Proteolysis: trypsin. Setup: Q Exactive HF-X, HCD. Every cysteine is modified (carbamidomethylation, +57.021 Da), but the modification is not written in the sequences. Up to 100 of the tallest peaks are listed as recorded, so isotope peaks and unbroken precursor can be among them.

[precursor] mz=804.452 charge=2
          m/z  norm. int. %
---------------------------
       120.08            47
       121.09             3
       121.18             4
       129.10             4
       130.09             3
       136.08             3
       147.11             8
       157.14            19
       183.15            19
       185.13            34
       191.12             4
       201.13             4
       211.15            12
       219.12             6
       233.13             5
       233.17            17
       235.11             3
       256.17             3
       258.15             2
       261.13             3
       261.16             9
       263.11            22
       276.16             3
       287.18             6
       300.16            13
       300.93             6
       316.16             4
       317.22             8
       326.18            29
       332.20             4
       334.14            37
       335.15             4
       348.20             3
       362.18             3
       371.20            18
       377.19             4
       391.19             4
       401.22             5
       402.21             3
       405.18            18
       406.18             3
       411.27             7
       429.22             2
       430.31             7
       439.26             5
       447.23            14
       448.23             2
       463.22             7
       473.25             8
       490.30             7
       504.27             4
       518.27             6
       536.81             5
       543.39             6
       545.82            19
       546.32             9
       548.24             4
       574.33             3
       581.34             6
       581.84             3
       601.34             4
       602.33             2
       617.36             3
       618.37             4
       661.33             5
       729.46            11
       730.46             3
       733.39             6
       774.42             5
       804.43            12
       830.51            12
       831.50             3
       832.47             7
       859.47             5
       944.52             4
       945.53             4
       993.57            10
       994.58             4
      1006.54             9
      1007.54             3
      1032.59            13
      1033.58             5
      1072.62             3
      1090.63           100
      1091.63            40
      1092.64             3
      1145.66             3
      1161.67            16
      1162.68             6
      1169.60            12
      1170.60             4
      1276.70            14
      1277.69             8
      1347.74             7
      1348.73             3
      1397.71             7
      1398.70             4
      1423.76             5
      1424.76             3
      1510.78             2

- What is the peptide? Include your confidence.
  LAFDAPYTGELLGLK (confidence 99%)

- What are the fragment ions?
  120.08 [Imm-F], 121.09 [Imm-F isotope], 129.10 [y1-H2O], 130.09 [y1-NH3], 136.08 [Imm-Y], 147.11 [y1], 157.14 [a2], 185.13 [b2], 191.12 [internal AF-CO], 219.12 [internal AF], 233.13 [internal PY-CO], 235.11 [internal FD-CO], 261.13 [internal PY], 263.11 [internal FD], 300.16 [internal GEL], 317.22 [y3], 332.20 [b3], 334.14 [internal AFD], 335.15 [internal AFD isotope], 362.18 [internal PYT], 405.18 [internal AFDA], 406.18 [internal AFDA isotope], 429.22 [b4-H2O], 430.31 [y4], 447.23 [b4], 448.23 [b4 isotope], 518.27 [b5], 536.81 [y10-H2O²⁺], 543.39 [y5], 545.82 [y10²⁺], 546.32 [y10²⁺ isotope], 581.34 [y11²⁺], 581.84 [y11²⁺ isotope], 661.33 [internal PYTGEL], 729.46 [y7], 730.46 [y7 isotope], 830.51 [y8], 993.57 [y9], 994.58 [y9 isotope], 1072.62 [y10-H2O], 1090.63 [y10], 1091.63 [y10 isotope], 1092.64 [y10 2nd isotope], 1161.67 [y11], 1162.68 [y11 isotope], 1276.70 [y12], 1423.76 [y13], 1424.76 [y13 isotope]
Further peaks fit a co-eluting peptide: FLSDISLVDQPFVK [z=2] - 261.16 [b2], 348.20 [b3], 463.22 [b4], 618.37 [y5], 733.39 [y6], 832.47 [y7], 1032.59 [y9], 1347.74 [y12]